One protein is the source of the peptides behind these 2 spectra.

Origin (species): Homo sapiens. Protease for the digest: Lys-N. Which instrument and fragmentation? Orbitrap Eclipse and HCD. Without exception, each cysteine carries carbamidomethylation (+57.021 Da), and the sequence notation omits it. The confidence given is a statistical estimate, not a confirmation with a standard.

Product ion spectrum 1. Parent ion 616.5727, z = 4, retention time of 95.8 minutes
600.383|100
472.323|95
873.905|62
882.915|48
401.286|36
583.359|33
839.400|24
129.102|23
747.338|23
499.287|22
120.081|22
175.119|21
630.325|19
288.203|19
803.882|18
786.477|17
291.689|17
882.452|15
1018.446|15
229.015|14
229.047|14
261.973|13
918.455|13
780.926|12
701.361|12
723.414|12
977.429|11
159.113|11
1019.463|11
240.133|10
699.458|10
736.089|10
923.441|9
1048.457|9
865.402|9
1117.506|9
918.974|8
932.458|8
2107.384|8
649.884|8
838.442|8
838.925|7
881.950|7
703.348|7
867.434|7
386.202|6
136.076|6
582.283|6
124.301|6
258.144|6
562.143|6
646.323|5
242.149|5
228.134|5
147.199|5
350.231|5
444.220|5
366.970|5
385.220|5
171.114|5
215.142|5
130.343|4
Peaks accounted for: {"175.12": "y1", "288.20": "y2", "401.29": "y3", "472.32": "y4", "600.38": "y5", "699.46": "y6", "350.23": "y6^2", "786.48": "y7", "649.88": "y12^2", "723.41": "y13^2", "780.93": "y14^2", "838.44": "y15^2", "881.95": "y16^2", "258.14": "b2", "386.20": "b3", "499.29": "b4", "630.33": "b5", "701.36": "b6", "1018.45": "b9", "747.34": "b13^2", "803.88": "b14^2", "839.40": "b15^2", "882.92": "b16^2", "932.46": "b17^2", "583.36": "y5-17", "240.13": "b2-18", "873.91": "b16-18^2", "923.44": "b17-18^2", "228.13": "internal-VQ", "242.15": "internal-QL", "385.22": "internal-RDL", "120.08": "Imm-F", "882.45": "y16^2 13C"}
Top hit: KEQLMASDDFGRDLASVQALLR [very high]

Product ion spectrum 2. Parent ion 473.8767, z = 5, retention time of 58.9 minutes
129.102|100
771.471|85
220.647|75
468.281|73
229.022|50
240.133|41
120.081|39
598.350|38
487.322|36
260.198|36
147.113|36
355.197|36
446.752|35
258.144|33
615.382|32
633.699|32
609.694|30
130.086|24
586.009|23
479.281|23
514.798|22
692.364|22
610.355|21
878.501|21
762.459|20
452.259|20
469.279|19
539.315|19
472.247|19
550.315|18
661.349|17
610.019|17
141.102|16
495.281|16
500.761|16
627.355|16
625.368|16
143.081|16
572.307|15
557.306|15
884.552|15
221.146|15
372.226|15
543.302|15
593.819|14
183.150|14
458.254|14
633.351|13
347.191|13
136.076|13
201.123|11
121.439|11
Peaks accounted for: {"147.11": "y1", "260.20": "y2", "487.32": "y4", "615.38": "y5", "771.47": "y7", "884.55": "y8", "878.50": "y16^2", "586.01": "y16^3", "609.69": "y17^3", "258.14": "b2", "355.20": "b3", "468.28": "b4", "539.32": "b5", "610.36": "b6", "627.36": "b12^2", "129.10": "y1-18", "130.09": "y1-17", "598.35": "y5-17", "240.13": "b2-18", "143.08": "internal-AA", "469.28": "internal-QNLL"}
Top hit: KEPIAASTNRGKDLIGVQNLLK [very high]

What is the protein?
Spectrin alpha chain, non-erythrocytic 1 (SPTAN1, Q13813).